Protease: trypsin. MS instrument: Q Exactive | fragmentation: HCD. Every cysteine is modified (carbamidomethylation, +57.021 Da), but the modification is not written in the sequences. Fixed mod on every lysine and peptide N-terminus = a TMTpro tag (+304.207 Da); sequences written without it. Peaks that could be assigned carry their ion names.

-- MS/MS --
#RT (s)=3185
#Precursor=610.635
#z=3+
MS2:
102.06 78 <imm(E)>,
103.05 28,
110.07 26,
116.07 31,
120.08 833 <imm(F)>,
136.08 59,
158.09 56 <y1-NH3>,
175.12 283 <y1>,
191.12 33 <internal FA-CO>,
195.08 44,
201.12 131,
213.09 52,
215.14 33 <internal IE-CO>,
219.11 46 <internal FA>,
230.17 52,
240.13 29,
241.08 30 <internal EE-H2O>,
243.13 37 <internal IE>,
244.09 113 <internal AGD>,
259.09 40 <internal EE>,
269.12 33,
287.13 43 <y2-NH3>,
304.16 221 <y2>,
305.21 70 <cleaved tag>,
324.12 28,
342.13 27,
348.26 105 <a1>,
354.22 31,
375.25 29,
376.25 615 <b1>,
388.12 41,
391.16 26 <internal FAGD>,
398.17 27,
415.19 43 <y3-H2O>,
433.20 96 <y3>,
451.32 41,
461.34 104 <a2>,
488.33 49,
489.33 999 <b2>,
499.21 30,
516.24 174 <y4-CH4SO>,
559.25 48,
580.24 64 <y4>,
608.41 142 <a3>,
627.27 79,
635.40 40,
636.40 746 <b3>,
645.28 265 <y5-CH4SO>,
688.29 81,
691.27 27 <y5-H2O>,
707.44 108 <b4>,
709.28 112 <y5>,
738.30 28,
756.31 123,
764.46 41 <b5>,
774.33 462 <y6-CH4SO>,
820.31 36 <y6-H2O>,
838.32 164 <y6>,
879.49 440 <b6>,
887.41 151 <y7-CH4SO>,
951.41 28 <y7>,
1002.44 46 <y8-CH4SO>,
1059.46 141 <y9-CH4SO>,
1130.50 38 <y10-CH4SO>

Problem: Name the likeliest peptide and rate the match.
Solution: ALFAGDIEEM[Oxidation]EER (0.99)

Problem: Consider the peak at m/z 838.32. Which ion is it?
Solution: m/z 838.32 represents y6, namely the last 6 residues (EEMEER), charge 1+.

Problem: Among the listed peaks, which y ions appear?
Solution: y1, y2, y3, y4, y5, y6 and y7.

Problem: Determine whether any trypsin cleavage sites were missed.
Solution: Missed cleavages: none.

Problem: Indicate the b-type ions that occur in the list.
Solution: b1, b2, b3, b4, b5 and b6.